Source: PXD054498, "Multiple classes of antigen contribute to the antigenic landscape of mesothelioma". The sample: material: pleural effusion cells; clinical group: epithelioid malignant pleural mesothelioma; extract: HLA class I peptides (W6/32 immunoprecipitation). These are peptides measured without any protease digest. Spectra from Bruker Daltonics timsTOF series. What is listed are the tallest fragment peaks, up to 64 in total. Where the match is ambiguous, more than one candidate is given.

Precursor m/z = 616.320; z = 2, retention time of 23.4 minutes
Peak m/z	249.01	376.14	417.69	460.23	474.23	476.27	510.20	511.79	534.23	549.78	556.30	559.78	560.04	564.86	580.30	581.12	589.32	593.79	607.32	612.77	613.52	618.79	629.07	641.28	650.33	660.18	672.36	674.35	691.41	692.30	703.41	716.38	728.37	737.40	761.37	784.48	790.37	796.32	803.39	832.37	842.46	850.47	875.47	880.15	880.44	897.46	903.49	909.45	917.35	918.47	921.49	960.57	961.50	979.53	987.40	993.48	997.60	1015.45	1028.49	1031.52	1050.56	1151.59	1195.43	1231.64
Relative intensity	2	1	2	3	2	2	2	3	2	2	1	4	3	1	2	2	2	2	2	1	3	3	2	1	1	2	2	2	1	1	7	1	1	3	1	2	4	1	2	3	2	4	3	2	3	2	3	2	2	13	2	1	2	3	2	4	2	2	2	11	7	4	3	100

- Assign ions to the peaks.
  790.37 y6, 918.47 y7 +K, 903.49 b8, 1050.56 b9 +F, 607.32 p-H2O++, 1231.64 p

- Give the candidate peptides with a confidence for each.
  - AEIKEKGFFY (prob. 99%)

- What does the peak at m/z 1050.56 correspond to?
  The annotation at m/z 1050.56 is b9, which stands for the first 9 residues (AEIKEKGFF), charge 1+.